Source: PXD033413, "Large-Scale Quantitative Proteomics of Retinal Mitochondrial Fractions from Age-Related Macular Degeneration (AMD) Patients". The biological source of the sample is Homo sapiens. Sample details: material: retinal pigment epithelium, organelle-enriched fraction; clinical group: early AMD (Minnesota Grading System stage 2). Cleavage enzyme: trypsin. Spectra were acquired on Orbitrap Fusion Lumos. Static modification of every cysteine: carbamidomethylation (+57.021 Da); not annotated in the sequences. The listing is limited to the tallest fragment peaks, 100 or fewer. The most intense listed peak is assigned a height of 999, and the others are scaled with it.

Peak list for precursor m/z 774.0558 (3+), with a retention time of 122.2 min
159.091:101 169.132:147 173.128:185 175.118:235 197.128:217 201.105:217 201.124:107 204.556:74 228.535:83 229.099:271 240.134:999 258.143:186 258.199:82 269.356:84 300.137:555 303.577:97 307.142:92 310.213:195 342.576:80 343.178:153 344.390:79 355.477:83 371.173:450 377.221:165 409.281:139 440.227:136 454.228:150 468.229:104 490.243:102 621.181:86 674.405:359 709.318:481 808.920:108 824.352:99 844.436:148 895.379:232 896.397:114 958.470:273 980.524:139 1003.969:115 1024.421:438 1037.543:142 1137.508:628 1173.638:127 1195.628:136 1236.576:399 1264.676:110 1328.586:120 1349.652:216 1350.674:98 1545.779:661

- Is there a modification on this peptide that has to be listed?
  Nope.

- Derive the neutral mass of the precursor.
  That works out to 2319.146 Da: (m/z − 1.00728) × 3.

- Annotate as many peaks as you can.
  175.118 y1 +R; 709.318 y5; 824.352 y6 +D; 895.379 y7 +A; 1024.421 y8 +E; 1137.508 y9 +I; 1236.576 y10 +V; 1349.652 y11 +L; 1545.779 y13 +PV; 808.920 y14^2 +A; 844.436 y15^2 +A; 958.470 y17^2 +PM; 258.143 b3 +GSL; 240.134 b3-H2O; 169.132 internal-PV-CO; 173.128 internal-SL-CO; 197.128 internal-PV; 201.105 internal-PM-CO; 201.124 internal-SL; 229.099 internal-PM; 300.137 internal-PMA; 310.213 internal-PVL; 371.173 internal-PMAA; 409.281 internal-PVLV; 468.229 internal-PMAAP

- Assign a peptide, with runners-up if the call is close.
  GSLFPMAAPVLVIEADHHMER
Confidence in the match: 99%

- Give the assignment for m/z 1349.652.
  At m/z 1349.652: y11, corresponding to the last 11 residues (LVIEADHHMER), charge 1+.

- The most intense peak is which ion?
  m/z 240.134 is labelled b3-H2O, which refers to the first 3 residues (GSL), charge 1+ after loss of water.